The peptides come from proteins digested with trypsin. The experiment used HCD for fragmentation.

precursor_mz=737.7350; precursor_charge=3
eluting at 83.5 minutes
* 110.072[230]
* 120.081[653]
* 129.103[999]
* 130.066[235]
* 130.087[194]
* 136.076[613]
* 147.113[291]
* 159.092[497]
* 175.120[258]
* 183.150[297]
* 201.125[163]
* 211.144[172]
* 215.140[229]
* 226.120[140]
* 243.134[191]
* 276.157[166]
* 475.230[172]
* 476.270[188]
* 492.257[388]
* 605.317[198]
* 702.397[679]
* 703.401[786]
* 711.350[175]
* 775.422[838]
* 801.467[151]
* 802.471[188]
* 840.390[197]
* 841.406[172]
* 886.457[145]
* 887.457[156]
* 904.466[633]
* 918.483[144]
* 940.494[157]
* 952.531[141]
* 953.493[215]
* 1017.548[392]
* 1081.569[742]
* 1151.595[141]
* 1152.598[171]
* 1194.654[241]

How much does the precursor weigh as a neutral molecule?
Subtract 1.00728 from the m/z and multiply the result by 3: 2210.183 Da.

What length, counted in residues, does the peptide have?
Length: 19 residues.

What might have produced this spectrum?
KLPQGLWEEILEGLETVEK
Certainty: 99%

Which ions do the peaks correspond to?
129.103 y1-H2O; 130.066 y2-NH3^2; 130.087 y1-NH3; 147.113 y1; 159.092 W immonium; 276.157 y2; 476.270 y4; 605.317 y5; 711.350 internal PQGLWE; 775.422 y7; 886.457 y8-H2O; 887.457 y8-H2O+i; 904.466 y8; 952.531 b8; 1017.548 y9; 1081.569 b9; 1194.654 b10

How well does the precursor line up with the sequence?
Calculated m/z: 737.7351; error: -0.1 ppm.

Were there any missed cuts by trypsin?
n = 1; after K1.

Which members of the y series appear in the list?
y1, y2, y4, y5, y7, y8 and y9.